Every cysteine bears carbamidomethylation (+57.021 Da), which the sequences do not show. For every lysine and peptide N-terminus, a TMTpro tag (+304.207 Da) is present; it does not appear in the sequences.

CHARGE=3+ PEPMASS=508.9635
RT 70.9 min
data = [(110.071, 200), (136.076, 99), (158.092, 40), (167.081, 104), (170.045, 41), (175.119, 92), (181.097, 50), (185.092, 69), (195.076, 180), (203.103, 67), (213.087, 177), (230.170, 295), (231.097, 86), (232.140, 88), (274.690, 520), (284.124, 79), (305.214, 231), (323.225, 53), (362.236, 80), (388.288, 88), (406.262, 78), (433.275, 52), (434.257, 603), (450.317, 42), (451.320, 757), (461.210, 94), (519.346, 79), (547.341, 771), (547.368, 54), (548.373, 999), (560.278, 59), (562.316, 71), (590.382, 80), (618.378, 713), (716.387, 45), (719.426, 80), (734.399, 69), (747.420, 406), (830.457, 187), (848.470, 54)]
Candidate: ELAETEPK
Confidence in the match: very strong, 99%
Close rivals: nothing close
Molecular formula: C55[13C]14H115N11[15N]4O22 | Calculated monoisotopic mass: 1523.8692 Da | Matched intensity: 74% | Neutral mass: 1523.869 Da | Order not shown by the fragments: none
Matched peaks: int ET-CO at 203.10, int ET-H2O at 213.09, int ET at 231.10, y2^2 at 274.69, intact tag at 305.21, a1 at 406.26, b1 at 434.26, y1 at 451.32, a2 at 519.35, b2 at 547.34, y2 at 548.37, a3 at 590.38, b3 at 618.38, a4 at 719.43, b4 at 747.42, b5-H2O at 830.46, b5 at 848.47

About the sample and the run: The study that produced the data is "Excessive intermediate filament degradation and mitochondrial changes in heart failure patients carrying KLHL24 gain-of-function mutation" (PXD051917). Species of origin: Homo sapiens. Enzymatic digestion was performed using trypsin. The instrument in this experiment was Orbitrap Exploris 480; ions were fragmented by HCD.